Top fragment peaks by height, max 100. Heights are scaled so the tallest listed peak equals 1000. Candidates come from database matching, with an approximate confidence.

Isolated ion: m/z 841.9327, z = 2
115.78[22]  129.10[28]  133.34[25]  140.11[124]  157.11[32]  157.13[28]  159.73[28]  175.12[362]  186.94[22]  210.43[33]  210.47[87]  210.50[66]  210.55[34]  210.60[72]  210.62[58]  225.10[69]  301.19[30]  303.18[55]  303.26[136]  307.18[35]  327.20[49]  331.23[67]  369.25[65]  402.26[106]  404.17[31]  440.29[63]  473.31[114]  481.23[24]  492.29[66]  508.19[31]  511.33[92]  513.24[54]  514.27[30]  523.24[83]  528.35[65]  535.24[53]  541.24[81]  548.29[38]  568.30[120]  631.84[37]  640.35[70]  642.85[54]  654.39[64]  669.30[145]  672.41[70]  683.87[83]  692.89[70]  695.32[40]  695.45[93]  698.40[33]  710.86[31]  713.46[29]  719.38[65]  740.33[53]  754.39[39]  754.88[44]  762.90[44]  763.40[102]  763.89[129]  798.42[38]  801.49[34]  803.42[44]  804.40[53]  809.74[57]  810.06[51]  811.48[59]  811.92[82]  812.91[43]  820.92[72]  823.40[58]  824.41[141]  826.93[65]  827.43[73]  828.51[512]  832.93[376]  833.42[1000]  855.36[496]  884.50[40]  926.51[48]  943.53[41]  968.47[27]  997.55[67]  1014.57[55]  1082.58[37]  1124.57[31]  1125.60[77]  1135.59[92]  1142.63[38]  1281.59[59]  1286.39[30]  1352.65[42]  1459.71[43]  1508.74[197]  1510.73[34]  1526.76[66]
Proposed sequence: SASASHQADIK[+56.0262]EARR - 0.90
Modified residues: propionylation on K11 | Bond coverage: 12 of 14 | From protein: Delta(14)-sterol reductase LBR (LBR, Q14739) | Residues: 97-111 | Stretches of unproven order: I10-E12
Identified fragments:
157.11 → y1-H2O
175.12 → y1
225.10 → int. SH
402.26 → y3
404.17 → b5
513.24 → a6
514.27 → y4-NH3
541.24 → b6
631.84 → y10-NH3(2+)
640.35 → y10(2+)
669.30 → b7
683.87 → y11(2+)
698.40 → y5-NH3
710.86 → y12-NH3(2+)
719.38 → y12(2+)
740.33 → b8
754.39 → y13-NH3(2+)
754.88 → b14(2+)
762.90 → y13(2+)
798.42 → y14(2+)
811.48 → y6-NH3
828.51 → y6
832.93 → parent-H2O(2+)
833.42 → parent-NH3(2+)
855.36 → b9
926.51 → y7-NH3
943.53 → y7
997.55 → y8-NH3
1014.57 → y8
1125.60 → y9-NH3
1142.63 → y9
1281.59 → b12
1352.65 → b13
1508.74 → b14

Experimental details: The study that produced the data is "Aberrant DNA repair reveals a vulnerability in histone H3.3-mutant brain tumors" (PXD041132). Sample origin: Homo sapiens. Sample details: strain: U2OS; material: cells (histone gel bands from total extract). Enzyme: trypsin. The mass spectrometer used was Q Exactive HF, with HCD as the fragmentation method.